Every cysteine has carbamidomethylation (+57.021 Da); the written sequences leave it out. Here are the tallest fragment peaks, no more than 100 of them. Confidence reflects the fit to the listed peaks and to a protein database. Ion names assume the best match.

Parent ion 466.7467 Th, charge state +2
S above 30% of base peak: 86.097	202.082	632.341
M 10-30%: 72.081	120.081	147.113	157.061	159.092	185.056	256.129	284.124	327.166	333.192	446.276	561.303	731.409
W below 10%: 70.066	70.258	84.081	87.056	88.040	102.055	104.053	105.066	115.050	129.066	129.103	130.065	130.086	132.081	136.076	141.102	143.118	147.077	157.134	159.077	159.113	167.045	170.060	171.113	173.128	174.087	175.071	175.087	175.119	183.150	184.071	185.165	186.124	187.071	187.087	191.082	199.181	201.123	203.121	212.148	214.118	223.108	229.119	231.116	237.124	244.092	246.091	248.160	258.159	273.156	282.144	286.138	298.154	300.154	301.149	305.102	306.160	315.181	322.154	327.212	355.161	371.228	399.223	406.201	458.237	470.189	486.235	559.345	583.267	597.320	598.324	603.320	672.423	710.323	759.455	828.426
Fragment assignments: y1 at 147.113, y2 at 333.192, y3 at 446.276, y4 at 561.303, y5 at 632.341, y6 at 731.409, b2 at 202.082, b3 at 301.149, y1-H2O at 129.103, y1-NH3 at 130.086, y2-H2O at 315.181, y7-NH3 at 828.426, b2-H2O at 184.071, b2-NH3 at 185.056, b3-NH3 at 284.124, b4-NH3 at 355.161, b5-NH3 at 470.189, b6-NH3 at 583.267, a2 at 174.087, a3 at 273.156, precursor-NH3++ at 458.237, int(VA-CO) at 143.118, int(AD-CO) at 159.077, int(VA) at 171.113, int(NV-CO) at 186.124, int(AD) at 187.071, int(DL-CO) at 201.123, int(NV) at 214.118, int(DL) at 229.119, int(VAD) at 286.138, int(ADL) at 300.154, int(VADL) at 399.223, int(ADLW) at 486.235, imm(V) at 72.081, imm(K-NH3) at 84.081, imm(L/I) at 86.097, imm(N) at 87.056, imm(D) at 88.040, imm(W) at 159.092
Proposed peptide: SNVADLWK 99%
Modifications: none
Molecular formula: C42H65N11O13
Precursor error: +2.7 ppm
Intensity explained: 64%
Cleavages seen: 6 of 7
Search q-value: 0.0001
Measured neutral mass: 931.479 Da
Stretches of unproven order: S1-N2

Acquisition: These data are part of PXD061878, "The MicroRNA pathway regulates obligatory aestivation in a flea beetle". Derived from Psylliodes chrysocephalus. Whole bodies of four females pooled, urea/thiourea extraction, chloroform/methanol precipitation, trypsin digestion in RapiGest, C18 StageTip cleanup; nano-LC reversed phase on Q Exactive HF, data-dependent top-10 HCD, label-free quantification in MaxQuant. Sample conditions: material: whole body, adult females (pool of 4). The digesting enzyme was trypsin. MS2 fragmentation method: HCD.